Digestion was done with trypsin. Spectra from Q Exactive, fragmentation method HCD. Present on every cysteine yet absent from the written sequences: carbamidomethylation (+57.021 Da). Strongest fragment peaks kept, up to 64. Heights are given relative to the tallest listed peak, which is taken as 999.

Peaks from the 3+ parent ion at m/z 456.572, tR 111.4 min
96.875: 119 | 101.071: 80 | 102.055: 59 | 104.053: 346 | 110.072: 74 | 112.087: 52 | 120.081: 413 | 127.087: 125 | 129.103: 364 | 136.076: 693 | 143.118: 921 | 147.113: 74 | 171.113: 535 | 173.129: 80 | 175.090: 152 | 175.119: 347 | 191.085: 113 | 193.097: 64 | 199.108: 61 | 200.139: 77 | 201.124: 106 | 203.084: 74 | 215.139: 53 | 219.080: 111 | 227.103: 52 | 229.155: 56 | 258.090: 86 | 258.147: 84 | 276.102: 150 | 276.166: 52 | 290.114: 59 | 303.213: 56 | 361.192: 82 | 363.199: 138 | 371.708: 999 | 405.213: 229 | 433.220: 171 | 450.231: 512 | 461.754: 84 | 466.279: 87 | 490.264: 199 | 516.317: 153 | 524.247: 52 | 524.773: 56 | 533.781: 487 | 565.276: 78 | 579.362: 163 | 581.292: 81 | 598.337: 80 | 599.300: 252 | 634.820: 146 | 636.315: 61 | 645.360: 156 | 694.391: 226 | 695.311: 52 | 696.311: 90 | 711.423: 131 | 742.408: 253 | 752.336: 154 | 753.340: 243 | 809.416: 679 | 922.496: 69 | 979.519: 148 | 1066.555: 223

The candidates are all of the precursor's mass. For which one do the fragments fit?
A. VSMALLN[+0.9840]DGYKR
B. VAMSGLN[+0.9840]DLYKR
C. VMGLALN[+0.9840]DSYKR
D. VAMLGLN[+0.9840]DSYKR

B; VAMSGLN[+0.9840]DLYKR. Matches (b and y ions) = 7 for A, 16 for B, 4 for C and 8 for D.

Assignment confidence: very strong
Peaks accounted for: 175.119 is y1 | 303.213 is y2 | 466.279 is y3 | 579.362 is y4 | 694.391 is y5 | 809.416 is y6 | 405.213 is y6^2 | 922.496 is y7 | 461.754 is y7^2 | 979.519 is y8 | 490.264 is y8^2 | 1066.555 is y9 | 533.781 is y9^2 | 599.300 is y10^2 | 634.820 is y11^2 | 171.113 is b2 | 524.773 is y9-H2O^2 | 143.118 is a2 | 175.090 is internal-AM-CO | 191.085 is internal-MS-CO | 203.084 is internal-AM | 219.080 is internal-MS | 258.090 is internal-MSG-H2O | 258.147 is internal-SGL | 276.102 is internal-MSG | 104.053 is immonium M | 112.087 is immonium R-NH3 | 136.076 is immonium Y